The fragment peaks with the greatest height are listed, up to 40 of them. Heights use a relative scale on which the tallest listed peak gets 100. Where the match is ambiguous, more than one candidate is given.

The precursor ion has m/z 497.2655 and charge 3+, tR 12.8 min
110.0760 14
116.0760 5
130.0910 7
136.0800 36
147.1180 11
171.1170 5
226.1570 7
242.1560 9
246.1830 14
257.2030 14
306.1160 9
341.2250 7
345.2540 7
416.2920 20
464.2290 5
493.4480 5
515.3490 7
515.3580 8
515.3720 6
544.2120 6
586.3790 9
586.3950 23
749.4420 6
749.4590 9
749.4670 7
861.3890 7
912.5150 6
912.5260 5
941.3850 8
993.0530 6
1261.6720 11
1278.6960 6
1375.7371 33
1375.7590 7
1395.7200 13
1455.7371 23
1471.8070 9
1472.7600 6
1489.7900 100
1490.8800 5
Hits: {"NPQTHYYAVAVVK": "confident, 99%"}
Chemical formula: C69H104N18O19; Monoisotopic mass: 1488.7725 Da; Precursor mass error: +1.4 ppm; Explained intensity: 55%; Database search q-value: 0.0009; Protein: Serotransferrin (TF, Q29443); Location: 108-120; Protein's organism: Bos taurus
Peak assignments:
y1-NH3+: 130.0910
y1+: 147.1180
AVA internal: 242.1560
y2+: 246.1830
AVAV internal: 341.2250
y3+: 345.2540
y4+: 416.2920
PQTH internal: 464.2290
y5+: 515.3580
y6+: 586.3950
y7+: 749.4590
y8+: 912.5150
y11-NH3+: 1261.6720
y11+: 1278.6960
y12+: 1375.7371
parent+: 1489.7900

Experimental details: Origin (species): Homo sapiens. Conditions of this sample: run type: fraction series; strain: IHW09100; material: HLA-homozygous B lymphoblastoid cells; medium: RPMI with 15% fetal bovine serum and sodium pyruvate; extract: HLA-DQ-bound peptides (SPVL3 antibody affinity eluate); fraction: RP-HPLC fraction 19. The peptides under study were measured in the absence of a protease digestion step. The data come from TripleTOF 5600.